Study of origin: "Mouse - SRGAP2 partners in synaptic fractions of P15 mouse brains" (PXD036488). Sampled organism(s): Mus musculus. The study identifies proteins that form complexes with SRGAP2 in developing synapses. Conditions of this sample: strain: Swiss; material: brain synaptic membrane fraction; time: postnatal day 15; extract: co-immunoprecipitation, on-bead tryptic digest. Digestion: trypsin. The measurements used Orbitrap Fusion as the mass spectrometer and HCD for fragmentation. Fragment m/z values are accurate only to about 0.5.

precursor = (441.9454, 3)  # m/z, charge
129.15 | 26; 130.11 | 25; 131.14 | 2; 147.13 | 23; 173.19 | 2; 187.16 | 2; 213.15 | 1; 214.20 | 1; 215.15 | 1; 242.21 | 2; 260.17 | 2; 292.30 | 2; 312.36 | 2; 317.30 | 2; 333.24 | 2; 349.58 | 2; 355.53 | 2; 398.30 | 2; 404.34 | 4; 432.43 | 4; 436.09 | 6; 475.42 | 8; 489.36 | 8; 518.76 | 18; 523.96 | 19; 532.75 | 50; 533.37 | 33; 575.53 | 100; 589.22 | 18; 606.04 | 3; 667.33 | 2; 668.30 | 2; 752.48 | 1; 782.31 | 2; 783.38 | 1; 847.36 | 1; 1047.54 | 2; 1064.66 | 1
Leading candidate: IQRGPVRGISIK, probability 0.99
Modified residues: none
Elemental formula: C58H106N20O15
Theoretical neutral mass: 1322.8147 Da
Precursor mass error: -0.2 ppm
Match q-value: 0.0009
Organism: Mus musculus
Peak labels: 129.15: y1-18, 147.13: y1, 398.30: b3, 436.09: precursor-18^3+, 489.36: b9^2+, 523.96: b10-18^2+, 532.75: b10^2+, 589.22: b11^2+, 606.04: y11^2+